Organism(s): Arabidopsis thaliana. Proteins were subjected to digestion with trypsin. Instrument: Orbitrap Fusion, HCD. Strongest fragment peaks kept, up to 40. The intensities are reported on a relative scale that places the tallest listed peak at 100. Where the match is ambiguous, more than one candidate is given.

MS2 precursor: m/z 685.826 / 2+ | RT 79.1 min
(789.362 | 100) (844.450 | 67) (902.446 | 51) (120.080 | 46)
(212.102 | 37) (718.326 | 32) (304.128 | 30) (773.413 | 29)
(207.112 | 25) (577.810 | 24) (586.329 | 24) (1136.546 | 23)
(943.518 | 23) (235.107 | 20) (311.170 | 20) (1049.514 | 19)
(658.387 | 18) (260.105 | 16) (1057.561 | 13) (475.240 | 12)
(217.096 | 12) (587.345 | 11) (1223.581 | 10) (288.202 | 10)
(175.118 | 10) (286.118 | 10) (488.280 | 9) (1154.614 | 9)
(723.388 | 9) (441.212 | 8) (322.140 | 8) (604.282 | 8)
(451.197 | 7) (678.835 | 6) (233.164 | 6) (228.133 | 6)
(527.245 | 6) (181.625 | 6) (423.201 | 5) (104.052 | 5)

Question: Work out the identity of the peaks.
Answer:
- immonium F, 120.080
- y1, 175.118
- a2, 207.112
- b2-H2O, 217.096
- b2, 235.107
- b3-H2O, 304.128
- b3, 322.140
- b4-H2O, 451.197
- y3, 475.240
- y4, 604.282
- y5, 718.326
- y6, 789.362
- y7, 902.446
- y8, 1049.514
- y9, 1136.546
- y10, 1223.581

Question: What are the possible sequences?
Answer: FSSFIANENWR
Confidence: 99%
Looks chimeric with: TDPNVADAVAELR, 2+, precursor 685.85. Ions: y2 288.202, y4 488.280, b5 527.245, y5 587.345, y6 658.387, y7 773.413, y8 844.450, y9 943.518, y10 1057.561, y11 1154.614